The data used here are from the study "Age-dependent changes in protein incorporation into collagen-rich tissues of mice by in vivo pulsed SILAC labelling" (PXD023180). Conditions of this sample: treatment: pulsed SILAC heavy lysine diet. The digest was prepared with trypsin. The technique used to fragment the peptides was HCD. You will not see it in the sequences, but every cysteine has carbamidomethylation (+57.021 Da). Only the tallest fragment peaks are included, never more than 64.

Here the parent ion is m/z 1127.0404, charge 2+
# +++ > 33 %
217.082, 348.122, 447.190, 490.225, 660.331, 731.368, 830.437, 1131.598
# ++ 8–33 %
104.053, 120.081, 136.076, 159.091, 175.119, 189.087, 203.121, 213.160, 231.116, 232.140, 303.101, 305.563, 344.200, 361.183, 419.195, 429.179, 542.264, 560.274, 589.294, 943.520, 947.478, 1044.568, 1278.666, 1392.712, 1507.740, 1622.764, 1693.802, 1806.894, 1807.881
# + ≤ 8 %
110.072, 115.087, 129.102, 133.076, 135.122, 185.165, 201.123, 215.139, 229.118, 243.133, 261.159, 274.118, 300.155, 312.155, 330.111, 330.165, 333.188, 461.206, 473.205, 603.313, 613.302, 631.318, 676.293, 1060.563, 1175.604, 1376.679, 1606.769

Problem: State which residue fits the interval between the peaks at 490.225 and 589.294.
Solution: Gap of 99.069 observed, consistent with residue mass 99.068 for valine (V).

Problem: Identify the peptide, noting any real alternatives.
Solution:
* SEMVLADDNFSTIVAAVEEGR | 99%

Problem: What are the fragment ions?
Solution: {"y(1)": 175.119, "y(2)": 232.140, "y(3)": 361.183, "y(4)": 490.225, "y(5)": 589.294, "y(6)": 660.331, "y(7)": 731.368, "y(8)": 830.437, "y(9)": 943.520, "y(10)": 1044.568, "y(11)": 1131.598, "y(12)": 1278.666, "y(13)": 1392.712, "y(14)": 1507.740, "y(15)": 1622.764, "y(16)": 1693.802, "y(17)": 1806.894, "b(2)": 217.082, "b(3)": 348.122, "b(4)": 447.190, "b(5)": 560.274, "b(6)": 631.318, "b(3)-18": 330.111, "b(4)-18": 429.179, "b(5)-18": 542.264, "b(6)-18": 613.302, "a(2)": 189.087, "a(4)": 419.195, "a(6)": 603.313, "internal VL-28": 185.165, "internal VE-28": 201.123, "internal MV-28": 203.121, "internal VL": 213.160, "internal TI": 215.139, "internal VE": 229.118, "internal MV": 231.116, "internal LAD": 300.155, "internal MVL": 344.200, "immonium M": 104.053, "immonium F": 120.081}